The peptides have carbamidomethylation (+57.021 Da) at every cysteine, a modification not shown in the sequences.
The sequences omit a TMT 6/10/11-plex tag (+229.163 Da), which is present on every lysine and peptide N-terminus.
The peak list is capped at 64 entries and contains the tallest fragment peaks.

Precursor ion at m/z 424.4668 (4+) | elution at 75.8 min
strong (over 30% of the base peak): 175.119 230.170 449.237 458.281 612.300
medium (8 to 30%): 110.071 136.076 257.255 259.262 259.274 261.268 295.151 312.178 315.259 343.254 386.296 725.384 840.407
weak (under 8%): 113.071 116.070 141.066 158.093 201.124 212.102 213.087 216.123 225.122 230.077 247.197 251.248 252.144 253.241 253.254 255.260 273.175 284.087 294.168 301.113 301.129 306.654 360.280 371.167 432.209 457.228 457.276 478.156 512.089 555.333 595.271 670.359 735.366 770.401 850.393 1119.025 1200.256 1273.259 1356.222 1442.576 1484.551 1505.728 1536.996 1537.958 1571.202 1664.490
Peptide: LDPDNADIYHHR
Chance of being right: 99%
Next best: n/a
Mods: only the fixed ones; Theoretical neutral mass: 1693.8375 Da; Precursor error: +0.3 ppm; From protein: Mitochondrial import receptor subunit TOM70 (MGAL_10B059104, A0A8B6EBS0); Protein's organism: Mytilus galloprovincialis; Measured neutral mass: 1693.838 Da; Stretches of unproven order: N5-A6
Annotation:
imm(H) 110.07
imm(Y) 136.08
y(1)-NH3 158.09
y(1) 175.12
internal DP 213.09
y(3)^2+ 225.12
internal DN 230.08
cleaved tag 230.17
y(2)-H2O 294.17
y(2)-NH3 295.15
internal DNA 301.11
internal YH 301.13
y(4)^2+ 306.65
y(2) 312.18
a(1) 315.26
b(1) 343.25
y(3)-NH3 432.21
y(3) 449.24
b(2) 458.28
b(3) 555.33
y(4)-NH3 595.27
y(4) 612.30
b(4) 670.36
y(5) 725.38
y(6) 840.41

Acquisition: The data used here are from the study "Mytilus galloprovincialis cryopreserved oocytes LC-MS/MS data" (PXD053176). Source organism: Mytilus galloprovincialis. Sample conditions: material: oocytes; multiplexed conditions: seawater control, DMSO 1.5 M, ethylene glycol 1.5 M, each cryoprotectant with flash freezing or monitored slow freezing; fraction: 2. Peptides were produced with trypsin as the protease. Instrument = LTQ Orbitrap Elite.